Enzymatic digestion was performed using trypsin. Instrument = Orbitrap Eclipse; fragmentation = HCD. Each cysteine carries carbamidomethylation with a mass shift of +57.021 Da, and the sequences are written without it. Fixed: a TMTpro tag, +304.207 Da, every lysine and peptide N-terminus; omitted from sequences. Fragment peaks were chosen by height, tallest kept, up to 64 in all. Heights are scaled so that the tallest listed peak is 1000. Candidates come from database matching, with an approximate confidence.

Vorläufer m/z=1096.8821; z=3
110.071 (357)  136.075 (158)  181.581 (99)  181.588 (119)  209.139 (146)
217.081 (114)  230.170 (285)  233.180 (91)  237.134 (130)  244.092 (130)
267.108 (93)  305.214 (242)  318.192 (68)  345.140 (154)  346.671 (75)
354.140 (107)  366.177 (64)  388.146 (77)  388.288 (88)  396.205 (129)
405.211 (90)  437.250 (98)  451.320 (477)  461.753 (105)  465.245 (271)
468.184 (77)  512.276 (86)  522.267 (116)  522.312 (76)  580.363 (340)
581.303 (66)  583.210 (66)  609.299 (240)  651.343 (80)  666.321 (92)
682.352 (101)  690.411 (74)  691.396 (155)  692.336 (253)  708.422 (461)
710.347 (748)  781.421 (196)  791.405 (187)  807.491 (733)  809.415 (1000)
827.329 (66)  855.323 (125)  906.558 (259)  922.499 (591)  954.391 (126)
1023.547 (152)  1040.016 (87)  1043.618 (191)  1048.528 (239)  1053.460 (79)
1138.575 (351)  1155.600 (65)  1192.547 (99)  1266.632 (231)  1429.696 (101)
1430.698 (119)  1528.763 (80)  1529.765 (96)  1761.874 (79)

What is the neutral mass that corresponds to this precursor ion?
Mass (neutral) 3287.624 Da, computed as (m/z − 1.00728) × 3.

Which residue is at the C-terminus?
Lysine, symbol K.

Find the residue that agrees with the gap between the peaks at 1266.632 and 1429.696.
Observed 163.064, residue mass 163.063, matched to tyrosine (Y).

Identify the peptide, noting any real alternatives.
CGSTVITDQYVSGQDNSEHVVQEK
Assignment confidence: very strong

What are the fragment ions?
Imm-H	110.071
Imm-Y	136.075
HV-CO internal	209.139
TD internal	217.081
HV internal	237.134
DQ internal	244.092
EH internal	267.108
cleaved tag	305.214
TDQ internal	345.140
SEH internal	354.140
EHV internal	366.177
SGQD internal	388.146
a1	437.250
y1	451.320
b1	465.245
NSEH internal	468.184
b2	522.267
y6 2+	522.312
y2	580.363
a3	581.303
b3	609.299
a4	682.352
y3-H2O	690.411
y3-NH3	691.396
b4-H2O	692.336
y3	708.422
b4	710.347
a5	781.421
b5-H2O	791.405
y4	807.491
b5	809.415
y5	906.558
b6	922.499
b7	1023.547
y6	1043.618
b8	1138.575
b9	1266.632
b10	1429.696
b10 M+1	1430.698
b11	1528.763
b11 M+1	1529.765

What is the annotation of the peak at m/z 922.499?
m/z 922.499 is due to b6, that is, the first 6 residues (CGSTVI), charge 1+.